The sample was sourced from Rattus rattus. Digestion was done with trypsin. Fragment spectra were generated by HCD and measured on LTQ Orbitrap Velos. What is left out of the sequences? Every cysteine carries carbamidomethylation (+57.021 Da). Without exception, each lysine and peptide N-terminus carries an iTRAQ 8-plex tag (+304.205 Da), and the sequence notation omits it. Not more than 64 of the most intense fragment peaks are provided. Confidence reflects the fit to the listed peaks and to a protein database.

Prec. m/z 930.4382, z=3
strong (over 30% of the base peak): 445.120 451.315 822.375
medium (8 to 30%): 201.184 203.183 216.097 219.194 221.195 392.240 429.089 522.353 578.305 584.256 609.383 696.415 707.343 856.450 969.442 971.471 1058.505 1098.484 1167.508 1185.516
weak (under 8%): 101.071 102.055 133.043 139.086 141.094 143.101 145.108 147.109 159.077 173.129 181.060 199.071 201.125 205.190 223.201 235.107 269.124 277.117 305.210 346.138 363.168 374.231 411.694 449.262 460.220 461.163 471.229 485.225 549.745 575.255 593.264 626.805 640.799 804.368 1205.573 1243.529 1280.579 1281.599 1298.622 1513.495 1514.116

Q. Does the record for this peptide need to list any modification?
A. No modification to report.

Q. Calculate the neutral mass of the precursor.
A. Subtract 1.00728 from the m/z and multiply the result by 3: 2788.293 Da.

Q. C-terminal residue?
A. Lysine, i.e. K.

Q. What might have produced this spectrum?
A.
#1 SGEEDFESLASQFSDCSSAK (confidence 99%)

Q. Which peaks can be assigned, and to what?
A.
| m/z | ion |
|---|---|
| 101.071 | immonium Q |
| 102.055 | immonium E |
| 133.043 | immonium C(cam) |
| 159.077 | internal AS |
| 173.129 | internal SL-CO |
| 201.125 | internal SL |
| 216.097 | internal SQ |
| 235.107 | internal FS |
| 277.117 | internal FE |
| 305.210 | whole tag |
| 363.168 | internal SQF |
| 392.240 | b1 |
| 449.262 | b2 |
| 451.315 | y1 |
| 522.353 | y2 |
| 578.305 | b3 |
| 609.383 | y3 |
| 696.415 | y4 |
| 707.343 | b4 |
| 804.368 | b5-H2O |
| 822.375 | b5 |
| 856.450 | y5 |
| 969.442 | b6 |
| 971.471 | y6 |
| 1058.505 | y7 |
| 1098.484 | b7 |
| 1167.508 | b8-H2O |
| 1185.516 | b8 |
| 1205.573 | y8 |
| 1280.579 | b9-H2O |
| 1281.599 | b9-H2O iso1 |

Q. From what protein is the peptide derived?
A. Peptidyl-prolyl cis-trans isomerase (Pin1, B0BNL2, Rattus norvegicus), residues 100 to 119.

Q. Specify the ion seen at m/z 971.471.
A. The peak at m/z 971.471 is assigned to y6, which represents the last 6 residues (DCSSAK), charge 1+.

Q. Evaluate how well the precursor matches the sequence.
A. The error is -1.1 ppm, given a calculated m/z of 930.4392.

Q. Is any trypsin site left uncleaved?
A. No.